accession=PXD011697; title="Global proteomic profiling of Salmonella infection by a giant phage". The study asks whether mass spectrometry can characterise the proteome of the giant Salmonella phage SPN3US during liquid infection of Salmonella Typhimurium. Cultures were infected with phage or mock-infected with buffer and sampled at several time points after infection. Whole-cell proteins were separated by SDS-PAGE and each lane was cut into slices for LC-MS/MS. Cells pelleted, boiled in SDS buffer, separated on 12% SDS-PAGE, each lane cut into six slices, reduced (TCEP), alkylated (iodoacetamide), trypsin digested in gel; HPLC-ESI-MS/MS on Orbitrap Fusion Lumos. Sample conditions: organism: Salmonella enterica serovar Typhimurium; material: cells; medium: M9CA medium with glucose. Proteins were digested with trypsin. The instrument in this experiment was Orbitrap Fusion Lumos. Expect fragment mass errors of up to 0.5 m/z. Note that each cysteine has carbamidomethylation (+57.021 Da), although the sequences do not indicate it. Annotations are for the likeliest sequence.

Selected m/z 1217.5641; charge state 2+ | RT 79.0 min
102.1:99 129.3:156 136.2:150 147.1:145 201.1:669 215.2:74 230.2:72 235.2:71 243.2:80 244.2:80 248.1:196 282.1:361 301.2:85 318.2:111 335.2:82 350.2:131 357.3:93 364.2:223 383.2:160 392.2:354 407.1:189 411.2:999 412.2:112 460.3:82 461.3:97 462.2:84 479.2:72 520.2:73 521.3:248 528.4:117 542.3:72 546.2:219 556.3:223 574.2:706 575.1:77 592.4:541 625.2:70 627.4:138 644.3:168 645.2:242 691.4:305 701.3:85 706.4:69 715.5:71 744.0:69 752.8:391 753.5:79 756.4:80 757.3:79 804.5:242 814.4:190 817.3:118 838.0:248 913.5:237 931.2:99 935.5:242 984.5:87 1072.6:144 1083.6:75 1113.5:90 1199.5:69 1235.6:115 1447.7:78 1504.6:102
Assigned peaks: 136.2 = imm(Y); 147.1 = y(1); 230.2 = y(2)-H2O; 248.1 = y(2); 282.1 = b(3); 318.2 = y(3)-NH3; 335.2 = y(3); 383.2 = a(4); 392.2 = y(4); 411.2 = b(4); 412.2 = b(4) M+1; 521.3 = y(5); 546.2 = a(5); 556.3 = b(5)-H2O; 574.2 = b(5); 575.1 = b(5) M+1; 592.4 = y(6); 627.4 = b(6)-H2O; 645.2 = b(6); 691.4 = y(7); 715.5 = y(13)-H2O(2+); 744.0 = y(14)-H2O(2+); 752.8 = y(14)(2+); 804.5 = y(8); 817.3 = b(8); 838.0 = y(16)(2+); 913.5 = b(9)-NH3; 931.2 = y(18)(2+); 935.5 = y(9); 1072.6 = y(10); 1199.5 = b(12); 1235.6 = y(11); 1447.7 = y(13); 1504.6 = y(14)
Hits:
  (-17.03)-QVAEYADGIGPDYHMLVAEGSTK: very high, 99%
Modified residues: cyclisation to pyroglutamate on the N-terminus; Chemical formula: C107H160N26O37S; Precursor mass error: -0.9 ppm; Explained intensity: 68%; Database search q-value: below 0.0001; Precursor neutral mass: 2433.114 Da; Residues the ladder does not order: Q1-A3, P11-D12